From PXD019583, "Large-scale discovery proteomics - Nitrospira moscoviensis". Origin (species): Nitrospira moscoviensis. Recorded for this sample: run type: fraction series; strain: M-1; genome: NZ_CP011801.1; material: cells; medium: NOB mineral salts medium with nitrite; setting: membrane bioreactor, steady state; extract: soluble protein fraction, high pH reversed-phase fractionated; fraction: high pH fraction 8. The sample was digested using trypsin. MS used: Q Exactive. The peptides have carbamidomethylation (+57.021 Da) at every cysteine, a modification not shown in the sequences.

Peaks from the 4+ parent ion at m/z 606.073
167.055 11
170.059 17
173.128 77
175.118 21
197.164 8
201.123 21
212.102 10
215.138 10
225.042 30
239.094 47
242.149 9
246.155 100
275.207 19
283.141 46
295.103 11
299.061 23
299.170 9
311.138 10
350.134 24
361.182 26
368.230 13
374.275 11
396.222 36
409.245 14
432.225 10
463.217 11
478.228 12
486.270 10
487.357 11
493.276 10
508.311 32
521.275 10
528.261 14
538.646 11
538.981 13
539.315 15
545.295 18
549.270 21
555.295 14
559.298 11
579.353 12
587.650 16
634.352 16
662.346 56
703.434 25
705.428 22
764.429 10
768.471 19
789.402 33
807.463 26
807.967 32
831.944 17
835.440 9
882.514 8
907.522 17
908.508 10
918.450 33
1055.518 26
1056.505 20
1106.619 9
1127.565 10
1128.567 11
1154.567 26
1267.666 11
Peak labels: 175.118 (y(1) +R); 246.155 (y(2) +A); 361.182 (y(3) +D); 789.402 (y(7)); 918.450 (y(8) +E); 1055.518 (y(9) +H); 528.261 (y(9)++); 1154.567 (y(10) +V); 1267.666 (y(11) +I); 831.944 (y(16)++); 478.228 (b(4)); 549.270 (b(5) +A); 662.346 (b(6) +L); 521.275 (b(11)++); 634.352 (b(13)++ +LI); 212.102 (PGG internal); 242.149 (GAL internal); 283.141 (PGGA internal); 299.170 (GGAL internal); 350.134 (AYD internal); 396.222 (PGGAL internal); 463.217 (YDAL internal); 493.276 (PPGGAL internal)
Likeliest peptide: KAYDALPPGGALIVHESLIDDAR
ID confidence: almost certain, 99%
Other candidates: none
Elemental formula: C108H173N29O34; Calculated mass: 2420.2700 Da; Share of listed intensity explained: 44%; Bond coverage: 13 of 22; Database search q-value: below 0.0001; Source protein: Tetracenomycin polyketide synthesis 8-O-methyl transferase TcmO (tcmO, A0A0K2GC41); Residues: 259-281; Organism: Nitrospira moscoviensis; Stretches of unproven order: K1-D4, P8-A11, S17-D20